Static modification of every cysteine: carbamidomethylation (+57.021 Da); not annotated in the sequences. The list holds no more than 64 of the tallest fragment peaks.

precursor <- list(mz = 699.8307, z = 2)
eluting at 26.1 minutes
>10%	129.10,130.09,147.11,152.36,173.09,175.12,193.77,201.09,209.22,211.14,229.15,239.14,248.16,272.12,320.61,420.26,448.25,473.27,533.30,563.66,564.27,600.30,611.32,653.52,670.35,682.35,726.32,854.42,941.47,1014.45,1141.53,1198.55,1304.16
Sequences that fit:
1) AEALCKEYGETK [99%]
Molecular formula: C59H95N15O22S
Mass error: -2.0 ppm
Bond coverage: 7 of 11
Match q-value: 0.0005
Observed mass: 1397.647 Da
Annotated peaks:
129.10,y1-H2O
130.09,y1-NH3
147.11,y1
173.09,a2
201.09,b2
248.16,y2
272.12,b3
564.27,y9²⁺
726.32,y6
854.42,y7
1014.45,y8

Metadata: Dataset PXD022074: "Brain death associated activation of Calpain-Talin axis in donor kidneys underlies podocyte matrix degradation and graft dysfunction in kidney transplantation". Sample source (organism): Homo sapiens. Conditions of this sample: run type: fraction series; material: kidney cortex biopsy, pooled; fraction: gel slice 14. Proteolysis was carried out with trypsin. Instrument: Q Exactive HF.